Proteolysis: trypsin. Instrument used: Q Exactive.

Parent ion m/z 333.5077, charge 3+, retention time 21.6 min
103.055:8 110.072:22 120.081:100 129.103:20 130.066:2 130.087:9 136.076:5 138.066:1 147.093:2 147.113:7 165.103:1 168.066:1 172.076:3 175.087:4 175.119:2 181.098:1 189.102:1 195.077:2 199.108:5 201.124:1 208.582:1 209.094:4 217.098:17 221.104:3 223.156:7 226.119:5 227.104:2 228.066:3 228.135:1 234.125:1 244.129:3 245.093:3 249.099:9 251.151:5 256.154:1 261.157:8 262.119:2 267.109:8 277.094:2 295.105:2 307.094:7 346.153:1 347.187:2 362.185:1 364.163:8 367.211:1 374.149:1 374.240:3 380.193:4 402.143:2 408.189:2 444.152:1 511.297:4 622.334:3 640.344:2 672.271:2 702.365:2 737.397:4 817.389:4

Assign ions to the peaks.
147.113 y1 | 261.157 y2 | 374.240 y3 | 511.297 y4 | 256.154 y4(2+) | 640.344 y5 | 737.397 y6 | 262.119 b2 | 129.103 y1-H2O | 130.087 y1-NH3 | 244.129 y2-NH3 | 622.334 y5-H2O | 245.093 b2-NH3 | 234.125 a2 | 199.108 internal PE-CO | 209.094 internal PE-H2O | 223.156 internal HI-CO | 227.104 internal PE | 228.135 internal IN | 249.099 internal EH-H2O | 251.151 internal HI | 267.109 internal EH | 346.153 internal PEH-H2O | 362.185 internal EHI-H2O | 364.163 internal PEH | 380.193 internal EHI | 110.072 H immonium | 120.081 F immonium

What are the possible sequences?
{"FNPEHINK": "99%"}

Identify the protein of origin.
Glutamate--tRNA ligase (gltX, A0AA87NMK8, Treponema medium), residues 301 to 308.

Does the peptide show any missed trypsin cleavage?
Missed cleavages: none.

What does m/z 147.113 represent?
The ion observed at m/z 147.113 is y1. It represents the last residue (K), charge 1+.

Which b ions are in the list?
b2.